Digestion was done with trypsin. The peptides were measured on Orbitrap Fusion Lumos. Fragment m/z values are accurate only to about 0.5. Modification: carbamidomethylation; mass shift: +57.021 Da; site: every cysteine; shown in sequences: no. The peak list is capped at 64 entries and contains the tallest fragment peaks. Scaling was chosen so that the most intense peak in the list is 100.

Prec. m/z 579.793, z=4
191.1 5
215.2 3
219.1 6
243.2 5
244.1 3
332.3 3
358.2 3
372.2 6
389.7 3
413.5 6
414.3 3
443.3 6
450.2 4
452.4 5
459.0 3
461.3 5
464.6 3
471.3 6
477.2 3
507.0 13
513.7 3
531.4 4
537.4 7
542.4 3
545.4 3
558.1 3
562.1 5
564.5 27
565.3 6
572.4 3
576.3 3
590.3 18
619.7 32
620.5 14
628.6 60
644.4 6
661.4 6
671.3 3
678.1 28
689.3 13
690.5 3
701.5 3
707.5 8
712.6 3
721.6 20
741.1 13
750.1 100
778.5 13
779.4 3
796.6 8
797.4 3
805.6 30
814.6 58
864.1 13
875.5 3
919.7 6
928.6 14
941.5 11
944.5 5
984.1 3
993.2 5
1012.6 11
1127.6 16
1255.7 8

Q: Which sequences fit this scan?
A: FALEEVEGSVQDAYAKEFKR 99%

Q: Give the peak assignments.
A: a2 = 191.1; b2 = 219.1; b3 = 332.3; b4-H2O = 443.3; b4 = 461.3; y7^2 = 471.3; y8^2 = 507.0; b10^2 = 531.4; y9^2 = 564.5; b5-H2O = 572.4; b5 = 590.3; y16^3 = 619.7; y10^2 = 628.6; b6-H2O = 671.3; y11^2 = 678.1; b6 = 689.3; y5 = 707.5; y12^2 = 721.6; y13-H2O^2 = 741.1; y13^2 = 750.1; y6 = 778.5; y6 13C = 779.4; b15^2 or y14-H2O^2 = 805.6; y14^2 = 814.6; y15^2 = 864.1; b8 = 875.5; y16^2 = 928.6; y7 = 941.5; b9-H2O = 944.5; y17^2 = 993.2; y8 = 1012.6; y9 = 1127.6; y10 = 1255.7